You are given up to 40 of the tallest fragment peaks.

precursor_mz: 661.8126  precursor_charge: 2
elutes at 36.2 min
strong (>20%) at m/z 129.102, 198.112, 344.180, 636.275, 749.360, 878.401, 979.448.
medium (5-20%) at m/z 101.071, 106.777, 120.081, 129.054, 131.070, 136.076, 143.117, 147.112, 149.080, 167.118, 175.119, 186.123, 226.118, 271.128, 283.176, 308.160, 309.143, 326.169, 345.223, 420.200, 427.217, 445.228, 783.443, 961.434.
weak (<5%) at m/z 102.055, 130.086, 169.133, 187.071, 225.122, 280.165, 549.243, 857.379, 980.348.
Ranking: {"TK(+114.03)TEISEMNR": 0.90}
Chemical formula: C53H91N15O22S
Theoretical neutral mass: 1321.6184 Da
Mass error: -5.8 ppm
Backbone bonds with an ion: 7 of 9
From protein: Keratin, type II cytoskeletal 8 (Krt8, P11679)
Protein positions: 309-318
Organism: Mus musculus
Interpreted peaks: 979.448 y8, 636.275 y5, 749.360 y6, 344.180 b2, 878.401 y7, 175.119 y1, 445.228 b3, 326.169 b2-H2O, 420.200 y3, 961.434 y8-H2O, 427.217 b3-H2O, 549.243 y4, 102.055 Imm-E

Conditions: Material from Mus musculus was analysed. Experimental condition: strain: Fh1fl/fl cell line; material: cells; genotype: wild type (Fh1 floxed); time: 48 hours culture; extract: RIME immunoprecipitation, on-bead tryptic digest. The protease here was trypsin. Instrument used: Q Exactive HF. Fragmentation used: HCD.